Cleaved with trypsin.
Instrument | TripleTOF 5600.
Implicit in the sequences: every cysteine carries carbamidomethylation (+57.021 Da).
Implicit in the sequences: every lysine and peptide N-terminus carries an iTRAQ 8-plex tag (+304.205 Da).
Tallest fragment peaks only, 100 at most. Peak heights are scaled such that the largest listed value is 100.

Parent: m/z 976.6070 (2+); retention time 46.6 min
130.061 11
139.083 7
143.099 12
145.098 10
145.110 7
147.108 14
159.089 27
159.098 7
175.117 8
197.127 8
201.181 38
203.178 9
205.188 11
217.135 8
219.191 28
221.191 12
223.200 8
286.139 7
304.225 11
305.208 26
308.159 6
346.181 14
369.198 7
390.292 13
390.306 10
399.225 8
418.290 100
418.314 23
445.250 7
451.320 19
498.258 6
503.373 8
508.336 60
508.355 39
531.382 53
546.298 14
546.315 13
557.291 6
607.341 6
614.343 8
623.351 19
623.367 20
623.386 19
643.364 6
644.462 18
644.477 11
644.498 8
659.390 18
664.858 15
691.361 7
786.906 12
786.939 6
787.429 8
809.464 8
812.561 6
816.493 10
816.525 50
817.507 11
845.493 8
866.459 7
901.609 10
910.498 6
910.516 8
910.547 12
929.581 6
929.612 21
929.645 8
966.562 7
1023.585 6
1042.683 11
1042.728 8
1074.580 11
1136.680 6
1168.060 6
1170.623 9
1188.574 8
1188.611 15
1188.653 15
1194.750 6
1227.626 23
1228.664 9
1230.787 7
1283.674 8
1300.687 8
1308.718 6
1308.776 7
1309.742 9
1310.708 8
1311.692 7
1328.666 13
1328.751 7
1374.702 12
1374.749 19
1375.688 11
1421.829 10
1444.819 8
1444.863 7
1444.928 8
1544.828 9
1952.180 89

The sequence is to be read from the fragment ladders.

Charge 2+ and m/z 976.6070 put the neutral mass of the precursor at 1951.199 Da.

y ions: C-terminus first, starting mass water plus a proton (19.018):
y1 451.320: +432.302 = K(+304.21)
y2 508.336: +57.016 = G
y3 623.367: +115.031 = perhaps D
y ion 809.464: +186.097 = maybe W, or S + V; order not shown
y ion 910.516: +101.052 = T
y ion 1023.585: +113.069 = L/I
y ion 1136.680: +113.095 = L/I
y ion 1308.718: +172.038 = maybe D + G; order not shown
Gap from the last y ion to MH+: 643.49 = a stretch of undetermined residues

Reading from the N-terminal end, the b series starts at a proton (1.007):
b1 418.290: +417.283 = L/I with the terminal +304.21
b2 531.382: +113.092 = L/I
b3 644.462: +113.080 = L/I
b5 816.525: +172.063 = maybe D + G; order not shown
b6 929.612: +113.087 = L/I
b7 1042.683: +113.071 = L/I
b ion 1444.863: +402.180 = a stretch of undetermined residues
Step from the final b ion to the whole peptide (MH+ - H2O): 489.33 = maybe G + K(+304.21); order not shown

These steps get as far as LLL[gap 172.063]LLT[gap 186.097][gap 115.031]GK, leaving the gaps open. L = Leu or Ile.

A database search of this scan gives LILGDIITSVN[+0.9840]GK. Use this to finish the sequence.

Gap 172.063 -> GD (172.048)
Gap 186.097 -> SV (186.100)
Gap 115.031 -> N[+0.9840] (115.027)
Calculated mass 1951.182 Da; observed 1951.199 Da.

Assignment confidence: confident, 99%
What each peak is: 286.14 int. LGD, 390.31 a1+, 399.23 int. ILGD, 418.29 b1+, 451.32 y1+, 508.34 y2+, 531.38 b2+, 623.37 y3+, 644.46 b3+, 809.46 y5+, 816.53 b5+, 901.61 a6+, 910.52 y6+, 929.61 b6+, 1023.59 y7+, 1042.68 b7+, 1136.68 y8+, 1308.72 y10+, 1421.83 y11+, 1444.86 b11+, 1952.18 precursor+